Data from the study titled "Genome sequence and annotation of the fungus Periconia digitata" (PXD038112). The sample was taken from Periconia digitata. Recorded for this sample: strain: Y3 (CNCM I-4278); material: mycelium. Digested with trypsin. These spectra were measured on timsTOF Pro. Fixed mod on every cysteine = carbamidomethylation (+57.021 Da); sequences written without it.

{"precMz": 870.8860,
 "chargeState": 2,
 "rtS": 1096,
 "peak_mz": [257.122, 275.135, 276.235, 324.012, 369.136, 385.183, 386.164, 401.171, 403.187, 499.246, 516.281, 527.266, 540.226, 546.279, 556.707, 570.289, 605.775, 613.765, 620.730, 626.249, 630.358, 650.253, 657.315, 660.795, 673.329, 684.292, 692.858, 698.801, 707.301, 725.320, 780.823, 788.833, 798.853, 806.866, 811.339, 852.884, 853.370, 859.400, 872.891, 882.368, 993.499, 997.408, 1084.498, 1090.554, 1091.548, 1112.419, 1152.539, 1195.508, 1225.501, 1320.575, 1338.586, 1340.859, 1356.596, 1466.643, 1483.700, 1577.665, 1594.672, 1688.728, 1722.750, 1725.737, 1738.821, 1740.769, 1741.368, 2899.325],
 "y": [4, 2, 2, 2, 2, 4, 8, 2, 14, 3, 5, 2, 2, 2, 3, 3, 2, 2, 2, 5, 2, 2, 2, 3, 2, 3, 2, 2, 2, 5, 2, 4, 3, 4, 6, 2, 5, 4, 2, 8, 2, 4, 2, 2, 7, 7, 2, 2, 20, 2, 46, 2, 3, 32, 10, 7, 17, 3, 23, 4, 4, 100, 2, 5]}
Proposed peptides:
1. DAHSTNGQADDLIQQQ | 99%
PTMs: none; Formula: C69H109N23O30; Calculated mass: 1739.7711 Da; Precursor mass error: -7.8 ppm; Matched intensity: 67%; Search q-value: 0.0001; Protein match: Meiotically up-regulated protein Msb1/Mug8 domain-containing protein (PDIGIT_LOCUS4572, A0A9W4UC31)
Assignments: 257.122 y2-H2O+ | 275.135 y2+ | 385.183 y3-H2O+ | 386.164 y3-NH3+ | 403.187 y3+ | 499.246 y4-NH3+ | 516.281 y4+ | 556.707 b11++ | 626.249 b6+ | 660.795 b13-H2O++ | 725.320 b14-NH3++ | 811.339 b8+ | 859.400 y7+ | 882.368 b9+ | 997.408 b10+ | 1112.419 b11+ | 1225.501 b12+ | 1320.575 b13-H2O+ | 1338.586 b13+ | 1466.643 b14+ | 1577.665 b15-NH3+ | 1740.769 parent+